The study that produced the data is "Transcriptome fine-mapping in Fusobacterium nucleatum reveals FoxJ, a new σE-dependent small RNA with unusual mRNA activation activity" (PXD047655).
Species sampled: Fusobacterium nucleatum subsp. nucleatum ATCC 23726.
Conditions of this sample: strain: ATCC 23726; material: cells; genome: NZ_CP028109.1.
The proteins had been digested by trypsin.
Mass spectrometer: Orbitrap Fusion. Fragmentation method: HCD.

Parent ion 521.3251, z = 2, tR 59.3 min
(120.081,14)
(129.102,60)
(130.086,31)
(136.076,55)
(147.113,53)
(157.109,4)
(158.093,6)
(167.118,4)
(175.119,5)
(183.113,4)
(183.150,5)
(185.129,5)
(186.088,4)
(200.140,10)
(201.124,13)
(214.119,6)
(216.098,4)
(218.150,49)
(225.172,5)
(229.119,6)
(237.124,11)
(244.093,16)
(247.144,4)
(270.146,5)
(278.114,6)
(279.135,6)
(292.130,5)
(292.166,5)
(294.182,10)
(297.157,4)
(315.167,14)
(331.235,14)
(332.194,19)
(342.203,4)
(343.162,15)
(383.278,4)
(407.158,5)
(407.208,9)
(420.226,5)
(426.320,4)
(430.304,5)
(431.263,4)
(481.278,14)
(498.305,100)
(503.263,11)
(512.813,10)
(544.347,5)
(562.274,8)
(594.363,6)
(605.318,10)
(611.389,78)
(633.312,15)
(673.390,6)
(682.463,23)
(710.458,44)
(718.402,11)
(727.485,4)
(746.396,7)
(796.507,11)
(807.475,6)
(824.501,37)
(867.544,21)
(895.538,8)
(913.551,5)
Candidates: {"RILDIVNAK": "very strong, 99%"}
Modified residues: none
Mass error: +1.4 ppm
Intensity explained: 67%
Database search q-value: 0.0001
From protein: Methionine--tRNA ligase (metG, Q8RE57)
Species: Fusobacterium nucleatum
Neutral mass: 1040.636 Da
Residues the ladder does not order: R1-L3
Fragment assignments:
y1: 147.113
y2: 218.150
y3: 332.194
y4: 431.263
y5: 544.347
b3: 383.278
b4: 498.305
b5: 611.389
b6: 710.458
b7: 824.501
b8: 895.538
y1-H2O: 129.102
y1-NH3: 130.086
y2-H2O: 200.140
y2-NH3: 201.124
y3-NH3: 315.167
b4-NH3: 481.278
b5-NH3: 594.363
b7-NH3: 807.475
a6: 682.463
a7: 796.507
a8: 867.544
prec-NH3++: 512.813
int(NA-CO): 158.093
int(NA): 186.088
int(VN): 214.119
int(LD): 229.119
int(ILD): 342.203